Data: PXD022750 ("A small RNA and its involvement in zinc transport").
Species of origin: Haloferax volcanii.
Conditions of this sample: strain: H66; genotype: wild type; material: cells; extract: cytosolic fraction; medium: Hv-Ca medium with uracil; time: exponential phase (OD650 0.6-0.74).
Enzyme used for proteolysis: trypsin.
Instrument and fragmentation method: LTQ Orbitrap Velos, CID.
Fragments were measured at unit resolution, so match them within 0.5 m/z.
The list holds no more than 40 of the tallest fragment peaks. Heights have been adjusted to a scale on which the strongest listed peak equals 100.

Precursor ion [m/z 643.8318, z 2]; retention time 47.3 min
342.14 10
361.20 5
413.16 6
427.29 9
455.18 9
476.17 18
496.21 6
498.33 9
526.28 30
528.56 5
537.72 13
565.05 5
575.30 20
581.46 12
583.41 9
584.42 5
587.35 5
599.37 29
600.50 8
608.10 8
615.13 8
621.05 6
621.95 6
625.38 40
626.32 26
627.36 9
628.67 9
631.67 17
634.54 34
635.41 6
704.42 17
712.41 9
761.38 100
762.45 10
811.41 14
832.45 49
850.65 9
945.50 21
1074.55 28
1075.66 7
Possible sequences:
1. LVELAGEVDADR (prob. 99%)
PTMs: none; Mass error: -1.8 ppm; Cleavages seen: 9 of 11; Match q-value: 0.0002; Taxon: Haloferax volcanii; Residues whose order the peaks leave open: A10-R12
Peak assignments: {"342.14": "b3", "361.20": "y3", "427.29": "a4", "455.18": "b4", "476.17": "y4", "498.33": "a5", "526.28": "b5", "537.72": "y10²⁺", "575.30": "y5", "583.41": "b6", "587.35": "y11²⁺", "634.54": "precursor-H2O²⁺", "704.42": "y6", "712.41": "b7", "761.38": "y7", "762.45": "y7 13C", "811.41": "b8", "832.45": "y8", "945.50": "y9", "1074.55": "y10", "1075.66": "y10 13C"}